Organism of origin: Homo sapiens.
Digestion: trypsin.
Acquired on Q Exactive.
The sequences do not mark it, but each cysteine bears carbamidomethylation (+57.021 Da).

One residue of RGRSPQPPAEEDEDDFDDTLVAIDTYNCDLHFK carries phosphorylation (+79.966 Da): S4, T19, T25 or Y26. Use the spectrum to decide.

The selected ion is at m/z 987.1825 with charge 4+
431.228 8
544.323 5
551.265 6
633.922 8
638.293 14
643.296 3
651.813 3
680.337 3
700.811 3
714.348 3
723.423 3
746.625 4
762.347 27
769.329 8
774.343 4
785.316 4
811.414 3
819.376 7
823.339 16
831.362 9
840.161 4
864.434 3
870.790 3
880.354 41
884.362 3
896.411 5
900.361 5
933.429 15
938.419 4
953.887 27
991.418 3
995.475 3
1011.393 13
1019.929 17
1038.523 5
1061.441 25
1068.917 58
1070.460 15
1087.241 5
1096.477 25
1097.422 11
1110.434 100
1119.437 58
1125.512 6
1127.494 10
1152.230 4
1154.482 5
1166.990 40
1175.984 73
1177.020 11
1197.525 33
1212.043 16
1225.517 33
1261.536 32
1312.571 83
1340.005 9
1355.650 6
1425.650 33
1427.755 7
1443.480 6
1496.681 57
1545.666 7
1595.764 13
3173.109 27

Placement on S4 fits b15(2+) at 880.354, b16(2+) at 953.887 and b18(2+) at 1068.917; placement on T19 does not. Compatible with b18(2+) at 1068.917, b20(2+) at 1175.984 and y10 at 1312.571: S4. Not compatible: T25. Judged by b18(2+) at 1068.917, b20(2+) at 1175.984 and y10 at 1312.571, the fit is to S4 and not to Y26. The modification is on S4: RGRS(ph)PQPPAEEDEDDFDDTLVAIDTYNCDLHFK.

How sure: almost certain
Matched peaks: {"b19-H2O(2+)": 1110.43, "y10": 1312.57, "b20(2+)": 1175.98, "b18(2+)": 1068.92, "b19(2+)": 1119.44, "y12": 1496.68, "b15(2+)": 880.35, "b20-H2O(2+)": 1166.99, "y9": 1197.53, "b21(2+)": 1225.52, "y11": 1425.65, "b16(2+)": 953.89, "b6": 762.35, "y8": 1096.48, "b18-H3PO4(2+)": 1019.93, "b22-H3PO4(2+)": 1212.04, "y7": 933.43, "b19-H3PO4(2+)": 1070.46, "y13": 1595.76, "b17(2+)": 1011.39, "b15-H3PO4(2+)": 831.36, "y6": 819.38, "y4": 544.32, "b19(3+)": 746.63, "b8-H2O": 938.42, "b12(2+)": 700.81, "b11(2+)": 643.30, "b12-H3PO4(2+)": 651.81}